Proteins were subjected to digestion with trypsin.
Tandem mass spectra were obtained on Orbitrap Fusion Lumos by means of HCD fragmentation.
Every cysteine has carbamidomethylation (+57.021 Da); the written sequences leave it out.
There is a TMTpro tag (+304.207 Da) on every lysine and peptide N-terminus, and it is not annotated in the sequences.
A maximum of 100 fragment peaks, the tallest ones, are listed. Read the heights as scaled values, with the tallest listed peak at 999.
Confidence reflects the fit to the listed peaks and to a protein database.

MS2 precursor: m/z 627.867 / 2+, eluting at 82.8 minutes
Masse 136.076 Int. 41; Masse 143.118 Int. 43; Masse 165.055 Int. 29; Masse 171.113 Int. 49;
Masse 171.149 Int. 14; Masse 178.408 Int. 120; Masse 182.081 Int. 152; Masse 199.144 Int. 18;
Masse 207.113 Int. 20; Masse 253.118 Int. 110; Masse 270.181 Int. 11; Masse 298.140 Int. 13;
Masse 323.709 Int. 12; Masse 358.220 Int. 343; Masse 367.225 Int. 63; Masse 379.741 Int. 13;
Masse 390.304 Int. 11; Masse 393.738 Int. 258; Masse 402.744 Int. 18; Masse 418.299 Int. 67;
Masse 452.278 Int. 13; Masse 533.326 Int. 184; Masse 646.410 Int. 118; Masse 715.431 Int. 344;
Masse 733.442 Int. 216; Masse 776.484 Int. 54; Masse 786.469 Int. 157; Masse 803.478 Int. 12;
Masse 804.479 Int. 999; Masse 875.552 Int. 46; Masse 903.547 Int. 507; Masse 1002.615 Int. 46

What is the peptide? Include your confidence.
1. IDISAVVAY - high

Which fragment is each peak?
immonium Y at 136.08, int(AV-CO) at 143.12, int(AV) at 171.11, int(VV-CO) at 171.15, y1 at 182.08, int(VV) at 199.14, y2 at 253.12, int(AVV) at 270.18, a1 at 390.30, b1 at 418.30, b2 at 533.33, b3 at 646.41, b4-H2O at 715.43, b4 at 733.44, a5 at 776.48, b5-H2O at 786.47, b5 at 804.48, a6 at 875.55, b6 at 903.55, b7 at 1002.62